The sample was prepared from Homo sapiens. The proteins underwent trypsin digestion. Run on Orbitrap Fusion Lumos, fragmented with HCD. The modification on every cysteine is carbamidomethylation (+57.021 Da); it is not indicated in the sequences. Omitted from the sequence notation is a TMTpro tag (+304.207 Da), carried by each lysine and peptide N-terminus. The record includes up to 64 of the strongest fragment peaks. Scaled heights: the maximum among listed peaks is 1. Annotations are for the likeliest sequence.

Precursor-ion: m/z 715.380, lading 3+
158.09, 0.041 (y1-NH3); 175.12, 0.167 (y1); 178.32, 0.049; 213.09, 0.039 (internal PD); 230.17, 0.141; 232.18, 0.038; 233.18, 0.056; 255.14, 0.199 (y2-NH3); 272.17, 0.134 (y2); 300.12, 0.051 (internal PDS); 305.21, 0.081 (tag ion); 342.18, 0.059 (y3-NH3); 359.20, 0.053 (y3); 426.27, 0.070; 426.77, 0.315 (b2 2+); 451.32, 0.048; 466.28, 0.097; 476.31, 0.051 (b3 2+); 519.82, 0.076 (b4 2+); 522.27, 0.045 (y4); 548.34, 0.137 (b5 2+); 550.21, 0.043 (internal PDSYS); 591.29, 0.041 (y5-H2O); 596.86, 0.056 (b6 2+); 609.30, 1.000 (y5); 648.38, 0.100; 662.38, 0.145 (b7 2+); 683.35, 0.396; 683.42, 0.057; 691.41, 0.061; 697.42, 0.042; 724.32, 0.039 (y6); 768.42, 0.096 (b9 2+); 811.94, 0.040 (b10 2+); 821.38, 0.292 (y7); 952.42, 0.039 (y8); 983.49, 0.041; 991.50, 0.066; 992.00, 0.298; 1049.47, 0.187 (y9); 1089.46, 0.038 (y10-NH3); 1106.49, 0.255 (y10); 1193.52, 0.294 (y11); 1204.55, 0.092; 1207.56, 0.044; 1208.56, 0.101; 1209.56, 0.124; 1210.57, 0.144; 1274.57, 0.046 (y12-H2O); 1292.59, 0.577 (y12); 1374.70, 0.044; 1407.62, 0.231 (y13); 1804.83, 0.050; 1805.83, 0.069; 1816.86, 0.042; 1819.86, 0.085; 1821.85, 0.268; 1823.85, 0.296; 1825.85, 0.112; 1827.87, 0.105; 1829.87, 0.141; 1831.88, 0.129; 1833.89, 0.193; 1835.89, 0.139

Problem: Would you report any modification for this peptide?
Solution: Modifications to report: none.

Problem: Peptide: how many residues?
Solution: Residues: 14.

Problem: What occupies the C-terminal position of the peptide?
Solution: Arginine (R).

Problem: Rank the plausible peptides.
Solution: KDVSGPMPDSYSPR
Confidence in the match: 0.99
Next best: none in contention

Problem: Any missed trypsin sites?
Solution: The peptide has 1, after K1.

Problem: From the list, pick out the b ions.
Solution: b2, b3, b4, b5, b6, b7, b9 and b10.